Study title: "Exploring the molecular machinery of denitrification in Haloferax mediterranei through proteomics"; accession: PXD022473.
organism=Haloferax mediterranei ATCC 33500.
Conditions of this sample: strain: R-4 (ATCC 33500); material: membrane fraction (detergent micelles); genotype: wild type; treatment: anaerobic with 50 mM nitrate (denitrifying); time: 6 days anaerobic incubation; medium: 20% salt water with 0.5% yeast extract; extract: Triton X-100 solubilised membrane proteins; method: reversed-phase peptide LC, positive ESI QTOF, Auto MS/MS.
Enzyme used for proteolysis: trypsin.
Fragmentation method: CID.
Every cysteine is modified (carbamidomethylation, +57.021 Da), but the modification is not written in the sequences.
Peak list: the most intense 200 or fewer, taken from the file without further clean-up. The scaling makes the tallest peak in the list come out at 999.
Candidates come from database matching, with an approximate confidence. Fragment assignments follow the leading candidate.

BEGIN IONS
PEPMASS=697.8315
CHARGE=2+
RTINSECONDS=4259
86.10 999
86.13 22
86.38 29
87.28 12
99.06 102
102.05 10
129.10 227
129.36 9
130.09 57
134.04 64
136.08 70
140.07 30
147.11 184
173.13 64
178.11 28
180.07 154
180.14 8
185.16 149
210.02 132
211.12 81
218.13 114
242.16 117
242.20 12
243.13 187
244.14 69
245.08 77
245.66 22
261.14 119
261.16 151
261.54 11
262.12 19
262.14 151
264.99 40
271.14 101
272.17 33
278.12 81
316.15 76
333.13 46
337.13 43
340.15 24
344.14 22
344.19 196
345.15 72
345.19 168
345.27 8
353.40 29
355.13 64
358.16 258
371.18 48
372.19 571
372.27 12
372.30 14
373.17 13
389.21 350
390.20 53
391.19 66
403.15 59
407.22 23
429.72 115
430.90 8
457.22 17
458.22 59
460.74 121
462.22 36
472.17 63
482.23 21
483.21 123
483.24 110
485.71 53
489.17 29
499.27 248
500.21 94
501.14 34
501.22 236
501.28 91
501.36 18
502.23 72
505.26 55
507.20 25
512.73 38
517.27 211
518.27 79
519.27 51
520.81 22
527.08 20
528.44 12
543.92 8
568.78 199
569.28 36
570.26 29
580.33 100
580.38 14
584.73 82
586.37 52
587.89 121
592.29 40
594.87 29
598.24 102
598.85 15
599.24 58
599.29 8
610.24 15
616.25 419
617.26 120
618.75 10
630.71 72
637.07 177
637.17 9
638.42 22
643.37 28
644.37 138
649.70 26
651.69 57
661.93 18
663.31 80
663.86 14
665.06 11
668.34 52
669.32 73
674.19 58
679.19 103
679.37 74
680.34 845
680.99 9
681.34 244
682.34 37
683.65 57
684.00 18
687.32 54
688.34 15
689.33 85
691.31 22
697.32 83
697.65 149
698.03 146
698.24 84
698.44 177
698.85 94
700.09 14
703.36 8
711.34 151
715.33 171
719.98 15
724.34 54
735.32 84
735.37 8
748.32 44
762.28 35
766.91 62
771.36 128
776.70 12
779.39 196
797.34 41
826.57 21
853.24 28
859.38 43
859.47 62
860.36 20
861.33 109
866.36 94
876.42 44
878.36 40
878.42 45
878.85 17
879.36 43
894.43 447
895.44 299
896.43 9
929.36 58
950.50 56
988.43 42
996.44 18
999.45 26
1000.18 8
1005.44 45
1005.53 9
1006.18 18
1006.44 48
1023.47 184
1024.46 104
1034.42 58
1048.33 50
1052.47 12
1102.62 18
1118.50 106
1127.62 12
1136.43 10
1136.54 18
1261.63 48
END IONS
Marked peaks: 147.11 y1 +K, 261.16 y2 +N, 389.21 y3 +Q, 517.27 y4 +Q, 680.34 y5 +Y, 779.39 y6 +V, 390.20 y6^2+, 894.43 y7 +D, 1023.47 y8 +E, 1136.54 y9 +L, 568.78 y9^2+, 372.19 b3 +[Gln->pyro-Glu]-QFL, 616.25 b5 +ED, 715.33 b6 +V, 1006.44 b8 +YQ, 130.09 y1-NH3, 663.31 y5-NH3, 876.42 y7-H2O, 598.24 b5-H2O, 599.24 b5-NH3, 860.36 b7-H2O, 988.43 b8-H2O, 344.19 a3, 689.33 prec-NH3^2+, 243.13 internal LE, 245.08 internal ED, 340.15 internal LED-H2O, 358.16 internal LED, 391.19 internal VYQ, 86.10 L/I immonium, 136.08 Y immonium, 244.14 internal LE isotope, 569.28 y9^2+ isotope, 681.34 y5 isotope, 682.34 y5 2nd isotope
Suggested sequence: [Gln->pyro-Glu]-QFLEDVYQQNK
Certainty: 0.99
PTMs: cyclisation to pyroglutamate on the N-terminus | Explained intensity: 43% | Backbone bonds with an ion: 9 of 10 | Source protein: Poly(3-hydroxyalkanoate) polymerase subunit PhaC (phaC, I3R9Z4) | Location: 265-275 | Organism: Haloferax mediterranei | Residues whose order the peaks leave open: Q1-F2